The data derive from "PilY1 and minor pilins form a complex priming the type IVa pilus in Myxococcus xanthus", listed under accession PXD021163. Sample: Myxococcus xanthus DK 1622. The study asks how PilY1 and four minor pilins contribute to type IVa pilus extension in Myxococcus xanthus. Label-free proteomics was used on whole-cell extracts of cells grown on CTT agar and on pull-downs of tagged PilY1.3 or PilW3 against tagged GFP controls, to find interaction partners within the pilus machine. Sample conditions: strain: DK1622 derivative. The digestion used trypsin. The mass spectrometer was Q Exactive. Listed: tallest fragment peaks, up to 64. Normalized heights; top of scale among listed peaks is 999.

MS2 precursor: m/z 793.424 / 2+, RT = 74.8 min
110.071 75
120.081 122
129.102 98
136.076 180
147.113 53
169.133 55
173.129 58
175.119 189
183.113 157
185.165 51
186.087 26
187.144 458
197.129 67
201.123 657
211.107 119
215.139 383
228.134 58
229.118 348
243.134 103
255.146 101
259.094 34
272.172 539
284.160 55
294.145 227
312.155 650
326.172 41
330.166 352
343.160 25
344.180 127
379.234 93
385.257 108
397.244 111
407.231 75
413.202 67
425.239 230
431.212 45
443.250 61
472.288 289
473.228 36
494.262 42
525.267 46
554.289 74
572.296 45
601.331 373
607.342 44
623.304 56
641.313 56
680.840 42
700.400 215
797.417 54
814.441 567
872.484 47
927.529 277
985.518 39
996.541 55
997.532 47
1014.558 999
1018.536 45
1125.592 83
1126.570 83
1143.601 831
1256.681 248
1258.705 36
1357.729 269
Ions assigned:
175.119: y1 +R
272.172: y2 +P
385.257: y3 +L
472.288: y4 +S
601.331: y5 +E
700.400: y6 +V
814.441: y7 +N
927.529: y8 +L
1014.558: y9 +S
1143.601: y10 +E
1256.681: y11 +L
1357.729: y12 +T
229.118: b2 +EV
330.166: b3 +T
443.250: b4 +L
572.296: b5 +E
985.518: b9
255.146: y2-NH3
797.417: y7-NH3
996.541: y9-H2O
997.532: y9-NH3
1125.592: y10-H2O
1126.570: y10-NH3
211.107: b2-H2O
312.155: b3-H2O
425.239: b4-H2O
641.313: b6-H2O
201.123: a2
187.144: int TL-CO
197.129: int TL-H2O
215.139: int TL
228.134: int LN
243.134: int LE
326.172: int TLE-H2O
343.160: int NVE
344.180: int TLE
431.212: int TLES
Call: EVTLESLNVESLPR (99%)
Modified residues: none; Formula: C68H116N18O25; Calculated monoisotopic mass: 1584.8359 Da; Bond coverage: 12 of 13; Organism: Myxococcus xanthus; Measured neutral mass: 1584.833 Da; Order not fixed by the main ion series: E1-V2